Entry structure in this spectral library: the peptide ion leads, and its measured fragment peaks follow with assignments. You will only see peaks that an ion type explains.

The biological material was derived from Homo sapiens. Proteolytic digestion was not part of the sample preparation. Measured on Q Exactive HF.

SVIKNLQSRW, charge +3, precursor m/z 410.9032
(86.097, 41) = imm. L/I
(87.056, 6) = imm. N
(101.072, 3) = imm. Q
(159.092, 3) = imm. W
(159.113, 100) = a2
(187.108, 16) = b2
(242.187, 7) = int(IK)
(356.230, 3) = int(IKN)
(448.231, 13) = y3
(466.261, 3) = y7²⁺
(542.331, 1) = b5
(559.264, 3) = y4-NH3
(576.290, 14) = y4
(689.373, 11) = y5
(785.409, 1) = y6-H2O
(786.390, 6) = y6-NH3
(803.417, 64) = y6
(913.498, 3) = y7-H2O
(931.511, 2) = y7
(1044.596, 6) = y8
Assignment confidence: 99%